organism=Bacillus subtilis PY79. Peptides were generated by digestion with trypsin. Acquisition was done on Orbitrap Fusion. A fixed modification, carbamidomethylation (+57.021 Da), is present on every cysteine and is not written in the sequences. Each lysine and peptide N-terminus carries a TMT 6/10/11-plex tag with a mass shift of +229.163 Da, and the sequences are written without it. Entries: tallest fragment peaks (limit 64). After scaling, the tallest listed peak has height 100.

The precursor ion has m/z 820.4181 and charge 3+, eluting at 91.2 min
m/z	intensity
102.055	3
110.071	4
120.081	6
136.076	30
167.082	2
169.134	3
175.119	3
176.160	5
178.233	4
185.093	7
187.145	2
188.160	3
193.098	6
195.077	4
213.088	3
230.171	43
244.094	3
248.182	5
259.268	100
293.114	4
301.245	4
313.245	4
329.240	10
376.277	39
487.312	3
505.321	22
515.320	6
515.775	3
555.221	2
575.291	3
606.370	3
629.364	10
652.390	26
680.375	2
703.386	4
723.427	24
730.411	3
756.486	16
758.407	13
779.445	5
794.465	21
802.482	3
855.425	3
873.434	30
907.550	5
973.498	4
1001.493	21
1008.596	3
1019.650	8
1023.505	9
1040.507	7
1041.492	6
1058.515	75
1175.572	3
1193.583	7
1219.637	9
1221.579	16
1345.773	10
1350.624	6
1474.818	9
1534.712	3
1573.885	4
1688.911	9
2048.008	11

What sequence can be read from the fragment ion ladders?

From precursor m/z 820.4181 and charge 3+, the neutral mass comes to 2458.232 Da.

y ladder from the C-terminus, baseline water + proton = 19.018:
y1 376.277: +357.259 = K(+229.16)
y2 505.321: +129.044 = E
y3 652.390: +147.069 = F
y4 723.427: +71.037 = A
y5 794.465: +71.038 = A
y6 907.550: +113.085 = L/I
y7 1008.596: +101.046 = T
Step from the last y ion to MH+: 1450.64 = unidentified residues

b ladder, read from the N-terminal end, beginning with a proton (1.007):
b1 329.240: +328.233 = V with the terminal +229.16
b2 515.320: +186.080 = W
b3 629.364: +114.044 = N
b4 758.407: +129.043 = E
b5 873.434: +115.027 = D
b6 1001.493: +128.059 = Q
b7 1058.515: +57.022 = G
b8 1221.579: +163.064 = Y
b9 1350.624: +129.045 = E

From b 1350.624, y 1008.596 and the neutral mass: 101.03 = T

It matches VWNEDQGYETTLAAFEK, which is 2458.242 Da by calculation. The mass differences alone cannot distinguish L from I.

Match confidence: very strong
Marked peaks: 376.277: y1, 505.321: y2, 652.390: y3, 723.427: y4, 794.465: y5, 907.550: y6, 1008.596: y7, 329.240: b1, 515.320: b2, 629.364: b3, 758.407: b4, 873.434: b5, 1001.493: b6, 1058.515: b7, 1221.579: b8, 1350.624: b9, 487.312: y2-H2O, 855.425: b5-H2O, 1040.507: b7-H2O, 1041.492: b7-NH3, 1534.712: b11-H2O, 301.245: a1, 730.411: a4, 973.498: a6, 1193.583: a8, 244.094: NE internal, 293.114: YE internal, 102.055: imm. E, 120.081: imm. F, 136.076: imm. Y, 230.171: cleaved tag